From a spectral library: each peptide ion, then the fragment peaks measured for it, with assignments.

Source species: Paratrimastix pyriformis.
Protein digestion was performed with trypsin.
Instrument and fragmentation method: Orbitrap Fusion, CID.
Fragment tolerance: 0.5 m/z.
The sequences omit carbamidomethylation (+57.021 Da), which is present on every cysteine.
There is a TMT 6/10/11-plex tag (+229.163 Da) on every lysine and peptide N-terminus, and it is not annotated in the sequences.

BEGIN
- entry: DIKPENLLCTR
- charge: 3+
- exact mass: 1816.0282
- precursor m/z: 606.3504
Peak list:
230.18=16
345.20=24 b1
376.38=8
394.38=16
408.16=44 b3++
419.13=8 y3-NH3
458.19=7 b2
484.19=6
513.22=6
518.47=6
521.23=35 b5++
522.06=11
529.19=14
545.84=8
549.06=6
551.62=6
554.50=6
569.75=7
570.52=14
574.47=13
575.80=16
578.28=24 b6++
585.22=16
586.23=6
589.95=10
591.91=18
594.08=20
594.98=7
597.58=30
598.65=9
600.51=36 p-H2O+++
620.83=14
634.93=46 b7++
651.11=6
652.23=6
677.26=7
680.20=11 y9++
683.04=15
691.45=45 b8++
696.87=11
700.45=8
701.48=7
726.03=14
734.97=13
737.02=57 y10++
741.62=6
757.48=6
759.44=7
771.55=17 b9++
776.42=22 y6
777.26=8 y6 iso1
784.83=6
794.49=35
795.69=6
815.38=6 b3
821.62=16
822.50=10
823.43=7
830.08=100
830.85=56
831.63=77
832.46=18
845.35=15
1002.65=32 y8
END
Assignment confidence: 0.99

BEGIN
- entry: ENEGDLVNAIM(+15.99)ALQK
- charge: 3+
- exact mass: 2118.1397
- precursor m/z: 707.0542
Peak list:
219.15=2
230.20=4
332.20=4
375.46=3
376.33=34 y1
377.23=3 y1 iso1
418.32=5 y5++
444.32=3
446.26=3
474.95=5
486.23=8
487.31=7
493.73=6
504.27=56 y2
505.41=7 y2 iso1
514.10=3
517.23=2
542.11=3
542.95=2
544.70=2
550.80=5 b8++
567.25=4
577.23=2
586.33=52 b9++
599.40=4
600.31=3
602.06=2
617.33=19 y3 or y9++
618.50=3
628.80=2
630.37=3
633.94=3
642.93=23 b10++
666.53=2
670.39=3
671.28=2
675.34=3
679.85=6
685.85=8
688.52=19 y4
695.16=15
716.39=44 b11++
743.35=4
751.91=100 b12++
753.49=3
758.29=3
774.41=6 b5
808.50=48 b13++
815.34=2
818.32=5
835.65=22 y5
851.36=3
872.44=5
881.29=2
887.48=8 b6
889.48=3
915.05=2
948.60=4 y6
986.50=19 b7
987.66=3 b7 iso1
1100.62=6 b8
1171.63=9 b9
1284.75=11 b10
1285.62=3 b10 iso1
END
Assignment confidence: 0.99

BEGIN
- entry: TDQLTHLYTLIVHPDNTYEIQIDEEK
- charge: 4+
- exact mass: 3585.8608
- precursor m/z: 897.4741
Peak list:
376.22=13 y1
377.24=2 y1 iso1
431.90=3 y5++
463.26=4 b6++
486.62=4
487.24=4
495.85=4 y6++
505.31=19 y2
506.37=3 y2 iso1
519.86=7 b7++
601.46=5 b8++
616.33=5 y3-H2O
634.35=18 y3
635.40=3 y3 iso1
642.89=7
651.94=4 b9++
699.53=6
708.51=5 b10++
725.52=4
731.59=12 b17+++
749.34=67 y4
750.53=19 y4 iso1
765.27=10 b11++
770.80=5
776.54=5
779.87=5
785.97=7
788.36=3 b5
814.69=12 b12++
819.64=4
823.21=5
829.08=100 b19+++
844.60=5
857.42=7
860.62=2
862.47=32 y5
863.57=9 y5 iso1
866.73=38 b20+++
872.42=9
883.32=12 b13++
903.51=3
909.52=75 b21+++
941.43=3
947.13=38 b22+++
972.10=5
973.47=4 y6-NH3
979.81=4
985.50=30 b23+++
989.27=4 b15++
990.55=12 y6
991.56=4 y6 iso1
1007.37=4
1028.60=30 b24+++
1071.71=40
1096.84=5
1103.61=2 y7
1178.16=6 b18++
1178.81=9
1234.00=3
1243.18=75
1275.68=4
1299.73=50
1363.74=29
1420.26=3
END
Assignment confidence: 0.99